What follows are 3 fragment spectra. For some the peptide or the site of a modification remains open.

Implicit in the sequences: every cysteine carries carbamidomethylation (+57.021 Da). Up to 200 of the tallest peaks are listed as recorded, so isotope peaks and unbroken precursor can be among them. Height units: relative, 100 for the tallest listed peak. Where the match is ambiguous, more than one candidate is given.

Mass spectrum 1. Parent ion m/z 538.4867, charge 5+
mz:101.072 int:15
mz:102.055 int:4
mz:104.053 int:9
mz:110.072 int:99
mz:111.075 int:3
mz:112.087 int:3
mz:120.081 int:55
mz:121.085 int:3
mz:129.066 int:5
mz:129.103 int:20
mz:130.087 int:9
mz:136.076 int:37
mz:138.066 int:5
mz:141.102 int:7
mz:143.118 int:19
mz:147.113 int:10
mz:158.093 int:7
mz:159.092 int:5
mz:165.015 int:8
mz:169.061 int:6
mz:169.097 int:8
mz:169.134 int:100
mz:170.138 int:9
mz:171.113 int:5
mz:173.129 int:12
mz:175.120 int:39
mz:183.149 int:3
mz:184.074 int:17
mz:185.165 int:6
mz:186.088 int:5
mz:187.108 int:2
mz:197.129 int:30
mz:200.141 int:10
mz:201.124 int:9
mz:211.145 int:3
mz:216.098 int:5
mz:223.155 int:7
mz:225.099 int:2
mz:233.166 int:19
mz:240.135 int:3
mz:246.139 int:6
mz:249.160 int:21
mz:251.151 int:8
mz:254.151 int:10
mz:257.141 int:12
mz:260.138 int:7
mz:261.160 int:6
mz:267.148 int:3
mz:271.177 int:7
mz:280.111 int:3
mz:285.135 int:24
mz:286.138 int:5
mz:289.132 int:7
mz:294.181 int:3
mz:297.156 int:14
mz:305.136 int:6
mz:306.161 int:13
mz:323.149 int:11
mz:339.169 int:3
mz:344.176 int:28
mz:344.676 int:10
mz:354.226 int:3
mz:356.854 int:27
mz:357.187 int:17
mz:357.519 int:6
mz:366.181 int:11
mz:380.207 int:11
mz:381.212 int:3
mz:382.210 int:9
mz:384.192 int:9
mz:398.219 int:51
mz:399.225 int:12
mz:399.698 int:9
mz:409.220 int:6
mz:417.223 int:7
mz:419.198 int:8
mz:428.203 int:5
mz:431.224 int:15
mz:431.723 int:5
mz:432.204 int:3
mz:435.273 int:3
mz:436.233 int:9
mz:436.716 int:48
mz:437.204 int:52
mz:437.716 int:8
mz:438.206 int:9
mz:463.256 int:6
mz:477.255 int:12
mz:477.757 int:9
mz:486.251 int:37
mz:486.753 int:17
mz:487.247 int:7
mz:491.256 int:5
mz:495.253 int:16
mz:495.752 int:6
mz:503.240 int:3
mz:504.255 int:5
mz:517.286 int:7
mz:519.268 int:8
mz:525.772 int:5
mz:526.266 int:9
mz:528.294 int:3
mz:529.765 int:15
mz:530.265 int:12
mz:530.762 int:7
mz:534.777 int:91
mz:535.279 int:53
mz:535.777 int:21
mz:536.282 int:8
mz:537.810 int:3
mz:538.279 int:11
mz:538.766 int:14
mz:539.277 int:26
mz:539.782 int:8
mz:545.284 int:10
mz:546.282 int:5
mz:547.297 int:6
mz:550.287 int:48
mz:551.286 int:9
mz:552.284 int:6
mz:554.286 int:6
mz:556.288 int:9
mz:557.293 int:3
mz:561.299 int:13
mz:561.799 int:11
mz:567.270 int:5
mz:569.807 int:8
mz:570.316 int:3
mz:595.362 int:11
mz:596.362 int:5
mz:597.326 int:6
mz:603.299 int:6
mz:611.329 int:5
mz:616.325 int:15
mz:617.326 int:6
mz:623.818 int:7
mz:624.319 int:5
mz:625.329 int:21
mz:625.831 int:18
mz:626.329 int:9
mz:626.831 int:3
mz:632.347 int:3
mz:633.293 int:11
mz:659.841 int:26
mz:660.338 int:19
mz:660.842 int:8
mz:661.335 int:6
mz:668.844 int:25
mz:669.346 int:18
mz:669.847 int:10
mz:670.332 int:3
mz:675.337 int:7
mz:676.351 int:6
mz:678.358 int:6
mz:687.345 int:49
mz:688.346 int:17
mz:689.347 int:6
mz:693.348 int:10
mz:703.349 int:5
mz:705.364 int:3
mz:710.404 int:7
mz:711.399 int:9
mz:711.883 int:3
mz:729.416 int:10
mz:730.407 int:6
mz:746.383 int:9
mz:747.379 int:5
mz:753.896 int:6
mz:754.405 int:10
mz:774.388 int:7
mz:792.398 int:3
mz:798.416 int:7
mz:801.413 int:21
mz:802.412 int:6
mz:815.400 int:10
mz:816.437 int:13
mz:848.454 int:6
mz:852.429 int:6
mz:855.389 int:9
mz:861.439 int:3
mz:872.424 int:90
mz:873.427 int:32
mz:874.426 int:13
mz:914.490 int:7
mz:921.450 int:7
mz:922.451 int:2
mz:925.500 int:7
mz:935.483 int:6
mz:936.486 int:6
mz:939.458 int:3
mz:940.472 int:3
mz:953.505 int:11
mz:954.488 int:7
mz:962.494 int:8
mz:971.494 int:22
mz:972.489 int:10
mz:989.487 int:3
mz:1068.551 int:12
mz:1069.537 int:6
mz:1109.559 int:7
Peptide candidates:
  IFHFALSHPAQSIGLPVGQHLMMR picked at isotope +1 (0.99)
Matched intensity: 71%
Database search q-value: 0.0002
Protein match: Nitrate reductase [NADPH] (nit-3, P08619)
Precursor neutral mass: 2687.397 Da (M+1 peak)
Assigned peaks:
175.120  y1+
306.161  y2+
437.204  y3+
550.287  y4+
687.345  y5+
344.176  y5++
815.400  y6+
872.424  y7+
436.716  y7++
971.494  y8+
486.251  y8++
1068.551  y9+
534.777  y9++
356.854  y9+++
261.160  b2+
398.219  b3+
545.284  b4+
616.325  b5+
729.416  b6+
816.437  b7+
953.505  b8+
477.255  b8++
561.299  b10++
625.329  b11++
417.223  b11+++
668.844  b12++
753.896  b14++
158.093  y1-NH3+
289.132  y2-NH3+
399.698  y6-NH3++
855.389  y7-NH3+
428.203  y7-NH3++
526.266  y9-NH3++
380.207  b3-H2O+
711.399  b6-H2O+
935.483  b8-H2O+
659.841  b12-H2O++
233.166  a2+
141.102  internal-PA-CO
143.118  internal-IG-CO
169.097  internal-PA
169.134  internal-PV-CO
171.113  internal-IG
173.129  internal-LS-CO
183.149  internal-LP-CO
186.088  internal-GQ
197.129  internal-PV
201.124  internal-LS
211.145  internal-LP
216.098  internal-QS
223.155  internal-HL-CO
225.099  internal-SH
251.151  internal-HL
254.151  internal-PVG
257.141  internal-FH-CO
285.135  internal-FH
297.156  internal-PAQ
323.149  internal-GQH
382.210  internal-PVGQ
384.192  internal-PAQS
409.220  internal-ALSH
432.204  internal-FHF
436.233  internal-GQHL
503.240  internal-FHFA
519.268  internal-PVGQH
101.072  imm. Q
104.053  imm. M
110.072  imm. H
112.087  imm. R-NH3
120.081  imm. F
111.075  imm. H M+1
121.085  imm. F M+1
170.138  internal-PV-CO M+1
286.138  internal-FH M+1
344.676  y5++ M+1
357.187  y9+++ M+1
357.519  y9+++ M+2
381.212  b3-H2O+ M+1
399.225  b3+ M+1
438.206  y3+ M+1
477.757  b8++ M+1
486.753  y8++ M+1
535.279  y9++ M+1
535.777  y9++ M+2
536.282  y9++ M+3
546.282  b4+ M+1
551.286  y4+ M+1
552.284  y4+ M+2
561.799  b10++ M+1
617.326  b5+ M+1
625.831  b11++ M+1
626.329  b11++ M+2
626.831  b11++ M+3
660.338  b12-H2O++ M+1
660.842  b12-H2O++ M+2
669.346  b12++ M+1
669.847  b12++ M+2
688.346  y5+ M+1
689.347  y5+ M+2
873.427  y7+ M+1
874.426  y7+ M+2
936.486  b8-H2O+ M+1
972.489  y8+ M+1

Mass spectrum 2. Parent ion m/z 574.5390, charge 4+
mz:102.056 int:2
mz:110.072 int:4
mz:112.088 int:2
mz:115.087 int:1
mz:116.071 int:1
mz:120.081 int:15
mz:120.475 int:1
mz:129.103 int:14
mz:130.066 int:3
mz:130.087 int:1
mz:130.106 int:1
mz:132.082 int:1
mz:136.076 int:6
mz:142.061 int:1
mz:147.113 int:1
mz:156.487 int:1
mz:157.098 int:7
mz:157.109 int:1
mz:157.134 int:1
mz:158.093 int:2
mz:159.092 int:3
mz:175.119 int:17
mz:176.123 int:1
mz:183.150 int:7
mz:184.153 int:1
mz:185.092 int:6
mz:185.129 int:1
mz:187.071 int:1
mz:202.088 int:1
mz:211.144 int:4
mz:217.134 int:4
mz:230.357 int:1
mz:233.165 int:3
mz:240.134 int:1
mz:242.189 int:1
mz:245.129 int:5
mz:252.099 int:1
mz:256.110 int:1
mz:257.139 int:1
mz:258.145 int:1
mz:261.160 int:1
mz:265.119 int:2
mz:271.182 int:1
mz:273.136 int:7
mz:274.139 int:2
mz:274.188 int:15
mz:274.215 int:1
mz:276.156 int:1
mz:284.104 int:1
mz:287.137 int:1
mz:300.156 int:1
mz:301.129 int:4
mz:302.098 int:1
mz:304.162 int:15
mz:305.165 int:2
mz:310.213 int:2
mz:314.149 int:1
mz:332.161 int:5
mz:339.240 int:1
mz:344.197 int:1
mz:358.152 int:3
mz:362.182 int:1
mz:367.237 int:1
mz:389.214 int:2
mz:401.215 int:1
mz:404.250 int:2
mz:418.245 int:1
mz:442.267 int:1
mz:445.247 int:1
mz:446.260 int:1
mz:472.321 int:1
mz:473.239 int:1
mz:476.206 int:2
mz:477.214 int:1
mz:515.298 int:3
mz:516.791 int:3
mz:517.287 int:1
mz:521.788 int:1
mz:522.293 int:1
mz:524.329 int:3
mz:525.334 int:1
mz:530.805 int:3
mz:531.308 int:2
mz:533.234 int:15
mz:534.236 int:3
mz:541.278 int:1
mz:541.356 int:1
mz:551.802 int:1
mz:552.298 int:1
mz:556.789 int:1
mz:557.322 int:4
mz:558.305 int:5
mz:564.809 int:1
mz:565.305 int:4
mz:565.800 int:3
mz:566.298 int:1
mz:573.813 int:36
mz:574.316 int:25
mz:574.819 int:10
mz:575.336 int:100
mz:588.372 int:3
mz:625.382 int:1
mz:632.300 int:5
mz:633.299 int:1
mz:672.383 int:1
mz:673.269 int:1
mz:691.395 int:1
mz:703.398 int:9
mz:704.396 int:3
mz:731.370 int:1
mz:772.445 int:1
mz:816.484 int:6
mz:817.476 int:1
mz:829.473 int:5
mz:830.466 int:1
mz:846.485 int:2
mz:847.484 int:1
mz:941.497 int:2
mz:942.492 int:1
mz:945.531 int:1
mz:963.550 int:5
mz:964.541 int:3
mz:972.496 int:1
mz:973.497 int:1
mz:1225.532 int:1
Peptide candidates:
  YEKGENDEFLKPIVVGGDER picked at isotope +1 (0.90)
Matched intensity: 21%
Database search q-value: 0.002
Protein match: 2,3-bisphosphoglycerate-independent phosphoglycerate mutase (emp-6, Q7S5B2)
Precursor neutral mass: 2294.127 Da (M+1 peak)
Assigned peaks:
175.119  y1+
304.162  y2+
476.206  y4+
533.234  y5+
632.300  y6+
731.370  y7+
941.497  y9+
1225.532  b10+
157.109  y1-H2O+
158.093  y1-NH3+
287.137  y2-NH3+
265.119  a2+
302.098  internal-GDE
310.213  internal-PIV
339.240  internal-LKP
102.056  imm. E
112.088  imm. R-NH3
120.081  imm. F
136.076  imm. Y
176.123  y1+ M+1
305.165  y2+ M+1
477.214  y4+ M+1
534.236  y5+ M+1
633.299  y6+ M+1
942.492  y9+ M+1

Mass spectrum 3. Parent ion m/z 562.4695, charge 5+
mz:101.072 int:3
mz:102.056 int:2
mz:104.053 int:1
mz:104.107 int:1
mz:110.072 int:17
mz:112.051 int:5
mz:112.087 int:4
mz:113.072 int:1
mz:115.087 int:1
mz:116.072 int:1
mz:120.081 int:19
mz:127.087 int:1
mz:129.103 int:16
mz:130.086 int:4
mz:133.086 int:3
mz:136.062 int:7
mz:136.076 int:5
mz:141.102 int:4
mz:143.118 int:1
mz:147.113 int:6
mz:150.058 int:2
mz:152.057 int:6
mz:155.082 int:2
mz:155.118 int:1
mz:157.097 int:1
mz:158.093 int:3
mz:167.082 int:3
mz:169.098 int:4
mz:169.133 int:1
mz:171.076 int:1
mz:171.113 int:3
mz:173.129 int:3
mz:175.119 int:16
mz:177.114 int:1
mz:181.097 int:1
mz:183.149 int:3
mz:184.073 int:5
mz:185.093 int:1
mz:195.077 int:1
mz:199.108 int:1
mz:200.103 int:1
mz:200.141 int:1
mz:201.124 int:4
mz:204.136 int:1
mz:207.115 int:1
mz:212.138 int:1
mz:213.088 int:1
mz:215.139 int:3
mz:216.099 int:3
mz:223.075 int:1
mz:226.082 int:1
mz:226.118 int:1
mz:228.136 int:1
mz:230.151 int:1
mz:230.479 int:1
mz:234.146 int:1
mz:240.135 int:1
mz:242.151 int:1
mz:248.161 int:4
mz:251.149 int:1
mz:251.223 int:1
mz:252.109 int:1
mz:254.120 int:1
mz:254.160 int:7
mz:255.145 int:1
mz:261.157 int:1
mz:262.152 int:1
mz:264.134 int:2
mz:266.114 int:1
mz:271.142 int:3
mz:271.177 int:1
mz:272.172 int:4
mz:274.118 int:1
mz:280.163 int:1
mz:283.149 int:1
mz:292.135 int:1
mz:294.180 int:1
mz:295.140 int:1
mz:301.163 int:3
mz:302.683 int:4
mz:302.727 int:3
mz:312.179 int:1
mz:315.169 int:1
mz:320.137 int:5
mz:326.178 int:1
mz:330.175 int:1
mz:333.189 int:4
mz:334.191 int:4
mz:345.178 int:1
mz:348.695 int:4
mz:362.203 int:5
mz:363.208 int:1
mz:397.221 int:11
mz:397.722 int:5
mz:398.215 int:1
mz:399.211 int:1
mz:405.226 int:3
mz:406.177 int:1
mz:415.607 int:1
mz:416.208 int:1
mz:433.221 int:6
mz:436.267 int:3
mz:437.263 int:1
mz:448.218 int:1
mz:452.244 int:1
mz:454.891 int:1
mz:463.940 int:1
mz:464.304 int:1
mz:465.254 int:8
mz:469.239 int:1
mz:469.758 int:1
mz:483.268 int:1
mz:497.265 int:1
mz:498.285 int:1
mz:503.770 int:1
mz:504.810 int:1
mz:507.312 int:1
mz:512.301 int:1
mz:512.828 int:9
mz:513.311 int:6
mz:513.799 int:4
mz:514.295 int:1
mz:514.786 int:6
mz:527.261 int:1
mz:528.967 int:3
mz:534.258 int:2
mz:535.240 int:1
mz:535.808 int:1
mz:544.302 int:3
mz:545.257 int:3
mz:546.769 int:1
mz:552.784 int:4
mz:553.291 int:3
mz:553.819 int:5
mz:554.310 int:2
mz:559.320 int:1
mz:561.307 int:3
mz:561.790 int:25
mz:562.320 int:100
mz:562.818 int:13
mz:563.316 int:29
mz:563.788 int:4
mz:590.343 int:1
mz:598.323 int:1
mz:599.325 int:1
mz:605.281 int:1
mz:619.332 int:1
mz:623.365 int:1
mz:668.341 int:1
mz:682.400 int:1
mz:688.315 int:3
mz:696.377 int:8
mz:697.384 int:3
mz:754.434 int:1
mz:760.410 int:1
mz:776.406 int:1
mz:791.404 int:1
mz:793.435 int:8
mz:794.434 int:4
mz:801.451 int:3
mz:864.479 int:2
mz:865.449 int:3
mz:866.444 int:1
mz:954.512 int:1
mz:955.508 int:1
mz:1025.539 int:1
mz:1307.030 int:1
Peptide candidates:
  RPS(ph)IATTSSSQNLDNGSFAPPSSIHR picked at isotope +1 (0.70)
Precursor neutral mass: 2807.311 Da (M+1 peak)
Assigned peaks:
175.119  y1+
312.179  y2+
512.301  y4+
599.325  y5+
696.377  y6+
348.695  y6++
793.435  y7+
397.221  y7++
864.479  y8+
254.160  b2+
605.281  b5+
158.093  y1-NH3+
776.406  y7-NH3+
497.265  y9-H2O++
436.267  b4-H3PO4+
507.312  b5-H3PO4+
688.315  b6-H2O+
406.177  internal-NGSF
101.072  imm. Q
110.072  imm. H
112.087  imm. R-NH3
120.081  imm. F
397.722  y7++ M+1
697.384  y6+ M+1
794.434  y7+ M+1

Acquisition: This sample is of Neurospora crassa origin. The proteins had been digested by trypsin. Instrument for these spectra: Q Exactive.